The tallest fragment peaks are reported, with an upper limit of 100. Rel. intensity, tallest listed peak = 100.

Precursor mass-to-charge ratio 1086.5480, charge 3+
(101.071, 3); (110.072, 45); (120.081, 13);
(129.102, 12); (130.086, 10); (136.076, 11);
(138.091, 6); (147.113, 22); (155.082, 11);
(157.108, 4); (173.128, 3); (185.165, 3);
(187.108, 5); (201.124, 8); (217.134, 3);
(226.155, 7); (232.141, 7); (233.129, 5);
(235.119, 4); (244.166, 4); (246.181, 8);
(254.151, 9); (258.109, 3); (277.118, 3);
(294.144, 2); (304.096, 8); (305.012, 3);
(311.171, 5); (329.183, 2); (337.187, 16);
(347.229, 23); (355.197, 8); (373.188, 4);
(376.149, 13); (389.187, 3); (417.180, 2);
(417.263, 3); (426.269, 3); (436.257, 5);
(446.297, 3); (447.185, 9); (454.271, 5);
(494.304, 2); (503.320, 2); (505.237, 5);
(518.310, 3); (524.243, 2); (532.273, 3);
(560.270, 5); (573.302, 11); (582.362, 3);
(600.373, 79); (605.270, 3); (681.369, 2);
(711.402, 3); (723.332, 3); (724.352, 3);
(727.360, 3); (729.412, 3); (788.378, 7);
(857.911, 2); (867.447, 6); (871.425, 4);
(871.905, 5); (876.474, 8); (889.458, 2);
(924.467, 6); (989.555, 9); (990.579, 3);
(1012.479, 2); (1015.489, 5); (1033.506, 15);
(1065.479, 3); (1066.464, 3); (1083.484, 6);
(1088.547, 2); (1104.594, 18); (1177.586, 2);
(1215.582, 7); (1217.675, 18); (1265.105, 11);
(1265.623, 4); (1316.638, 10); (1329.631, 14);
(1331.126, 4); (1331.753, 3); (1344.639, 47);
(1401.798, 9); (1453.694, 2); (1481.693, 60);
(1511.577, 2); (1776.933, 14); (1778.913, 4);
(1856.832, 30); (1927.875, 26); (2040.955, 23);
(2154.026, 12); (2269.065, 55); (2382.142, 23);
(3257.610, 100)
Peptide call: RFITYWGYQEHPYDALLDLFEPGVTVK, 0.99
Chemical formula: C156H221N35O42; Share of listed intensity explained: 80%; Cleavages seen: 21 of 26; Source protein: Carboxypeptidase 1 (ypwA, P50848); Position in protein: 142-168; Organism: Bacillus subtilis; Precursor neutral mass: 3256.622 Da
Ions assigned:
* 101.071 = imm. Q
* 110.072 = imm. H
* 120.081 = imm. F
* 129.102 = y1-H2O
* 130.086 = y1-NH3
* 136.076 = imm. Y
* 147.113 = y1
* 155.082 = int(PG)
* 173.128 = int(VT-CO)
* 201.124 = int(VT)
* 235.119 = int(HP)
* 246.181 = y2
* 254.151 = int(PGV)
* 258.109 = int(QE)
* 277.118 = int(FE)
* 347.229 = y3
* 355.197 = int(PGVT)
* 376.149 = int(PYD)
* 417.263 = b3
* 446.297 = y4
* 447.185 = int(PYDA)
* 503.320 = y5
* 518.310 = b4
* 560.270 = int(PYDAL)
* 582.362 = y6-H2O
* 600.373 = y6
* 681.369 = b5
* 711.402 = y7-H2O
* 729.412 = y7
* 867.447 = b6
* 876.474 = y8
* 924.467 = b7
* 989.555 = y9
* 1012.479 = b16-NH3^2
* 1104.594 = y10
* 1215.582 = b9
* 1217.675 = y11
* 1265.105 = b20^2
* 1316.638 = a10
* 1329.631 = b21^2
* 1344.639 = b10
* 1401.798 = y13
* 1453.694 = a11
* 1481.693 = b11
* 1776.933 = y16
* 1856.832 = b14
* 1927.875 = b15
* 2040.955 = b16
* 2154.026 = b17
* 2269.065 = b18
* 2382.142 = b19
* 3257.610 = p

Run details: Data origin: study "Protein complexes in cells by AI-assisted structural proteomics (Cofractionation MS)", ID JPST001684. The sample was prepared from Bacillus subtilis subsp. subtilis str. 168. Sample conditions: strain: 168. Protease for the digest: trypsin. For these measurements the instrument was Q Exactive.